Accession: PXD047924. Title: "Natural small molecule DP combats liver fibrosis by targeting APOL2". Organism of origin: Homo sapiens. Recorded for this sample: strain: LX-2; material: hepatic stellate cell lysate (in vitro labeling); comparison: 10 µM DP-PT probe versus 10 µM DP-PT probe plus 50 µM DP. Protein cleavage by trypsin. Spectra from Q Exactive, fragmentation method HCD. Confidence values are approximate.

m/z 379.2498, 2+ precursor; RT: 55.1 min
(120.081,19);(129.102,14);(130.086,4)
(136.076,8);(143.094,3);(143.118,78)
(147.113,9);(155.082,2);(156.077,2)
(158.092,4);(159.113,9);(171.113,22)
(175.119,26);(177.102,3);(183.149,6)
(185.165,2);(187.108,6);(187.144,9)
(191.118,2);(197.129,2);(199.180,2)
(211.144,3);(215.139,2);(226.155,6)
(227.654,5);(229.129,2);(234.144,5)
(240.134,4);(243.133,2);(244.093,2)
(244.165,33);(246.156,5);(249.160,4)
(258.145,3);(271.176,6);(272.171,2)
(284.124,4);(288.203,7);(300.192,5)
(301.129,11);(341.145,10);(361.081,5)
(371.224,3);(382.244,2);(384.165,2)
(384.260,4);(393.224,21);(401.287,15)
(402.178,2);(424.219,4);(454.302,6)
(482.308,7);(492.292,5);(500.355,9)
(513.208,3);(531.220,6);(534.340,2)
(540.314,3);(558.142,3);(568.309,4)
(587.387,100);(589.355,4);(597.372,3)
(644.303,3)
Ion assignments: 175.119 is y1; 288.203 is y2; 500.355 is y4; 587.387 is y5; 171.113 is b2; 258.145 is b3; 158.092 is y1-17; 271.176 is y2-17; 240.134 is b3-18; 143.118 is a2; 300.192 is SLV internal
Peptide: LGSLVLR (fair); or GIVSLLR (speculative)
The fragments do not clearly separate these candidates.
Measured neutral mass: 756.485 Da